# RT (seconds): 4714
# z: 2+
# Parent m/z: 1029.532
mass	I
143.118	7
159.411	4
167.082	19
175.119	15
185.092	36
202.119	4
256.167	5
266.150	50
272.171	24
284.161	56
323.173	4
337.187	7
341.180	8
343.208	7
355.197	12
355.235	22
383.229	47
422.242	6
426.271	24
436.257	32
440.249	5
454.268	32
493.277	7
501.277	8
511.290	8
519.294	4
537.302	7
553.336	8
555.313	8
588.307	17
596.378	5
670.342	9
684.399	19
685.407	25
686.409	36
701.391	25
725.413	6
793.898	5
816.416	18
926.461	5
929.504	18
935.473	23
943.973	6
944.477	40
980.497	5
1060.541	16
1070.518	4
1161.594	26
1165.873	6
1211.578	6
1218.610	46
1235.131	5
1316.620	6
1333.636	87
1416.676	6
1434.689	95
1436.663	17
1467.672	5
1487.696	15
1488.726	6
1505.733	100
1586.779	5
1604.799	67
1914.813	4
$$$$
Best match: GIPSVVATN(+0.98)GTMLDLSGTAPR
Assignment confidence: almost certain, 99%
Close rivals: none in contention
Chemical formula: C87H148N24O31S
Calculated monoisotopic mass: 2057.0463 Da
Intensity explained: 81%
Bond coverage: 17 of 20
Protein: Beta-lactamase domain protein (Pden_2228, A1B476)
Location: 410-430
Organism: Paracoccus denitrificans
Measured neutral mass: 2057.049 Da
Peak labels: 143.12 (a2) | 167.08 (int(PS-H2O)) | 175.12 (y1) | 185.09 (int(PS)) | 266.15 (int(PSV-H2O)) | 272.17 (y2) | 284.16 (int(PSV)) | 337.19 (b4-H2O) | 343.21 (y3) | 355.20 (b4) | 383.23 (int(PSVV)) | 426.27 (a5) | 436.26 (b5-H2O) | 454.27 (b5) | 501.28 (y5) | 553.34 (b6) | 555.31 (int(PSVVAT)) | 588.31 (y6) | 701.39 (y7) | 725.41 (b8) | 793.90 (y16-H2O(2+)) | 816.42 (y8) | 929.50 (y9) | 935.47 (y19-H2O(2+)) | 944.48 (y19(2+)) | 980.50 (b11-H2O) | 1060.54 (y10) | 1161.59 (y11) | 1218.61 (y12) | 1316.62 (y13-NH3) | 1333.64 (y13) | 1416.68 (y14-H2O) | 1434.69 (y14) | 1487.70 (y15-H2O) | 1505.73 (y15) | 1586.78 (y16-H2O) | 1604.80 (y16)

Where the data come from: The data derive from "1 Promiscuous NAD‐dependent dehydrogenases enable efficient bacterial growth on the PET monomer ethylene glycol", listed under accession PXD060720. This sample is of Paracoccus denitrificans SD1 origin. Sample details: material: cells. The protease used was trypsin. The mass spectrometer used was Orbitrap Exploris 480, with HCD as the fragmentation method.